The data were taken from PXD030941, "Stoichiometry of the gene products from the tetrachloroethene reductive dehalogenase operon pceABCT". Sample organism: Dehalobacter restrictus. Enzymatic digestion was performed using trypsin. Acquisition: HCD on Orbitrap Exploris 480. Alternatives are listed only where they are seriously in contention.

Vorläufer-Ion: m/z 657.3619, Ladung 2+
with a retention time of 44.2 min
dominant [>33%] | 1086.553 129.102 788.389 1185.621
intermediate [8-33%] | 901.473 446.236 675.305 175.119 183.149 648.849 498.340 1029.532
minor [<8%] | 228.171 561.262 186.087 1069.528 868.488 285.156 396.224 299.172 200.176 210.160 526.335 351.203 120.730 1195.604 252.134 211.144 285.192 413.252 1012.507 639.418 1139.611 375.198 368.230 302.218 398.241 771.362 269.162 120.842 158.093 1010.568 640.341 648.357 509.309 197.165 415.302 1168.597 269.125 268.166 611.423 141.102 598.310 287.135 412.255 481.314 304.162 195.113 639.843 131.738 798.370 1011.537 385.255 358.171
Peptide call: KVGQILNDAAER (99%)
Modified residues: none
Molecular formula: C55H96N18O19
Precursor mass error: -0.5 ppm
Share of listed intensity explained: 76%
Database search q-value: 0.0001
Precursor neutral mass: 1312.709 Da
Fragment assignments: y10 1086.553; y7 788.389; y11 1185.621; y8 901.473; y4 446.236; y6 675.305; y1 175.119; prec-NH3^2+ 648.849; a5 498.340; y9 1029.532; b2 228.171; y5 561.262; int. GQ 186.087; y10-NH3 1069.528; b8 868.488; int. VGQ 285.156; b4-NH3 396.224; int. GQI 299.172; a2 200.176; b2-H2O 210.160; b5 526.335; b2-NH3 211.144; b3 285.192; b4 413.252; y9-NH3 1012.507; b6 639.418; b11 1139.611; y3 375.198; b7-H2O^2+ 368.230; int. VGQI 398.241; y7-NH3 771.362; y1-NH3 158.093; b10 1010.568; prec-H2O^2+ 648.357; b5-NH3 509.309; y11-NH3 1168.597; b3-NH3 268.166; a6 611.423; y2-NH3 287.135; int. GQIL 412.255; y2 304.162; a4 385.255; y3-NH3 358.171